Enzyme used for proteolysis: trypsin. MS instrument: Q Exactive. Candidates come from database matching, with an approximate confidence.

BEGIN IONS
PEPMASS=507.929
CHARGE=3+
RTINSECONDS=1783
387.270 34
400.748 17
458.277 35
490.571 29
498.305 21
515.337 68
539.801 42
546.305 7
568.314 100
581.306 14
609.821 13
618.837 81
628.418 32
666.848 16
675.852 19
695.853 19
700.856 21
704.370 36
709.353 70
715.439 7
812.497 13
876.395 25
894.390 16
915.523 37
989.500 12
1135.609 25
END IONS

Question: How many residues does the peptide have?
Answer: Length: 14 residues.

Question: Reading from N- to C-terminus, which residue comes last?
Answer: It is lysine (K).

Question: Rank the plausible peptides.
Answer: NGNTGYDEIRAAIK
How sure: 0.99
Alternatives: none

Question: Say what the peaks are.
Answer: 568.314 y10(2+), 618.837 y11(2+), 539.801 y9(2+), 915.523 y8, 704.370 y13(2+), 1135.609 y10, 675.852 y12(2+), 695.853 y13-NH3(2+), 400.748 y7(2+), 666.848 y12-H2O(2+), 609.821 y11-H2O(2+)

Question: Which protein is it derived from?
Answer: Transketolase-1, chloroplastic (TKL-1, Q8RWV0), residues 295 to 308 (shared; other genes: 1).

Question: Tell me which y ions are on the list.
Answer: y7, y8, y9, y10, y11, y12 and y13.

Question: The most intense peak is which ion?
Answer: The peak at m/z 568.314 comes from y10(2+), that is, the last 10 residues (GYDEIRAAIK), charge 2+.

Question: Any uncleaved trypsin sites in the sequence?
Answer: Uncut after R10; total 1.